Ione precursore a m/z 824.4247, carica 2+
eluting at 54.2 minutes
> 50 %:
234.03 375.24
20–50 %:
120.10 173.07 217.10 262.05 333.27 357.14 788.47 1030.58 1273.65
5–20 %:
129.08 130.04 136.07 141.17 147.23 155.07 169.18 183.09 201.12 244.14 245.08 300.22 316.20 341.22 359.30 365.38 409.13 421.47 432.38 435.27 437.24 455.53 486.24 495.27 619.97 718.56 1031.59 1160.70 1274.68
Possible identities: {"NFLNEEINDLIWK": 0.99}
Modifications: none; Chemical formula: C76H114N18O23; Theoretical neutral mass: 1646.8304 Da; Measured neutral mass: 1646.835 Da
Annotation:
ion	m/z
Imm-F	120.10
y1-H2O	129.08
y1-NH3	130.04
y1	147.23
a2	234.03
b2-H2O	244.14
b2	262.05
y2-NH3	316.20
y2	333.27
b3-H2O	357.14
b3	375.24
y6	788.47
y8	1030.58
y8 isotope	1031.59
y10	1273.65
y10 isotope	1274.68

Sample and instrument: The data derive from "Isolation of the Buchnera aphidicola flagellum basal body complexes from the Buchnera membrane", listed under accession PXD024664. Sample species: Buchnera aphidicola str. APS (Acyrthosiphon pisum). Conditions of this sample: strain: APS (symbiont of Acyrthosiphon pisum); material: Buchnera cells isolated from pea aphids; host: Acyrthosiphon pisum line LSR1, 4th instar. Proteins were proteolysed with trypsin. Mass spectrometer: Orbitrap Fusion. Fragment masses are of low resolution, good to about 0.5 m/z.